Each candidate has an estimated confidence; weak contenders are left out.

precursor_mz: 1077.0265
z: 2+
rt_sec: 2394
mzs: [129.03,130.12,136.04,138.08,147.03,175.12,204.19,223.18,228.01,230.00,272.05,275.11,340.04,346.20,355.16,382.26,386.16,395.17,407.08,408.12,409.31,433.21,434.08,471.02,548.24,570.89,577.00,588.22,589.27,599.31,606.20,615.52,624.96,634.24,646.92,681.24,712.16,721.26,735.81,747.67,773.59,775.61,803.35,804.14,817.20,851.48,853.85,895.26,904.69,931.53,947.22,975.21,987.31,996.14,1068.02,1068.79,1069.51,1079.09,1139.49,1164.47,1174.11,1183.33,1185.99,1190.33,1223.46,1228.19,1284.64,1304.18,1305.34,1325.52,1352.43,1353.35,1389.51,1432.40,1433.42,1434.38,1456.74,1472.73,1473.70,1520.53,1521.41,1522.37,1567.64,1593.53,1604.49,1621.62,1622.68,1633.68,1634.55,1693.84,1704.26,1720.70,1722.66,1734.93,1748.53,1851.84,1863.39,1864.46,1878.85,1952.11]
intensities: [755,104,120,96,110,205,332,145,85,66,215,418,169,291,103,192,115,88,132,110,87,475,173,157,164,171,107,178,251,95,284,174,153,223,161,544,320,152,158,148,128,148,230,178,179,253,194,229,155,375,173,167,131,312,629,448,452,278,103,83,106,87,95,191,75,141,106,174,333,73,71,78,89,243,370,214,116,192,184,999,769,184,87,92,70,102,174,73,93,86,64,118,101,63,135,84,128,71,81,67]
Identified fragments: y1-H2O+ = 129.03; prec-H2O++ = 1068.02; b7+ = 681.24; y5+ = 433.21; y11+ = 1069.51; y3+ = 275.11; y2+ = 204.19; y4+ = 346.20; y9-H2O+ = 851.48; b4+ = 382.26; y16+ = 1472.73; y16+ isotope = 1473.70; y5+ isotope = 434.08; b6-H2O+ = 548.24; b8-NH3+ = 721.26; immonium Y = 136.04; b18+ = 1720.70; y1+ = 147.03; b14+ = 1284.64; y12-NH3+ = 1139.49; b17+ = 1621.62; b20+ = 1878.85
Best match: GPARPSDGATSSSLSSYVSAAGK (90%)
Mods: none
Theoretical neutral mass: 2152.0396 Da
Precursor error: -0.6 ppm
Explained intensity: 31%
Neutral mass: 2152.038 Da
Order not shown by the fragments: G1-R4, P5-D7, G8-S12, S13-L14, S15-Y17

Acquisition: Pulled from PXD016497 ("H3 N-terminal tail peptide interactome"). Material from Xenopus laevis was analysed. Conditions of this sample: material: egg extract; extract: biotinylated H3.3 N-terminal tail peptide pull-down, streptavidin beads. The enzyme used for digestion was trypsin. Instrument: Orbitrap Fusion (fragmentation by HCD). Fragment m/z values are accurate only to about 0.5.